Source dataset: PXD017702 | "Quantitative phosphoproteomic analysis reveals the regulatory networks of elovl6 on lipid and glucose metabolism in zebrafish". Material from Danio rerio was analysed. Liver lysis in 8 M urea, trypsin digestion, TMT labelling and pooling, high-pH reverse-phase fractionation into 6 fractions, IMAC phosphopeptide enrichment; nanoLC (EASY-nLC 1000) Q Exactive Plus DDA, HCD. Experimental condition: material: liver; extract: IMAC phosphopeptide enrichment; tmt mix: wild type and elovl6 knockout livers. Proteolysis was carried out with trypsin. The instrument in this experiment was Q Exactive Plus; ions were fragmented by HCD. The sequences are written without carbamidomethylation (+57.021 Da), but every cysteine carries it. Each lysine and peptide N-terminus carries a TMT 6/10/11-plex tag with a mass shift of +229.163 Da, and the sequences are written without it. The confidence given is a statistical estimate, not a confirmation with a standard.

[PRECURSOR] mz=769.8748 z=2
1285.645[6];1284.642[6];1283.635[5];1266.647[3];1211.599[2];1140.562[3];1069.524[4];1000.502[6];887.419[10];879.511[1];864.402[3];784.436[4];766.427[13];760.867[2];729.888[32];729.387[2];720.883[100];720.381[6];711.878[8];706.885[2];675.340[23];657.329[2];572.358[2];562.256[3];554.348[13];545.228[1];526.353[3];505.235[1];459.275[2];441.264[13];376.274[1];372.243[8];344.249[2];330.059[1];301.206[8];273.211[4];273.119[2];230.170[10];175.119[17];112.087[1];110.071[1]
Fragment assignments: precursor-H3PO4^2+ 720.883, y7 675.340, y1 175.119, b4-H3PO4 554.348, b6-H3PO4 766.427, b3-H3PO4 441.264, y9 887.419, whole tag 230.170, b1 301.206, b2 372.243, y10 1000.502, a1 273.211, y11-H3PO4 1069.524, y12-H3PO4 1140.562, b12-H3PO4 1266.647, b6 864.402, y6 562.256, precursor-H2O^2+ 760.867, a2 344.249, y7-H2O 657.329, y2-NH3 273.119, imm. R-NH3 112.087, y6-NH3 545.228, b7-H3PO4 879.511, y5 505.235
Best candidate: AAS(+79.97)LPDIGSGADR (high)
Monoisotopic mass: 1537.7340 Da
Error: +0.7 ppm
Backbone bonds with an ion: 8 of 12
Protein's organism: Danio rerio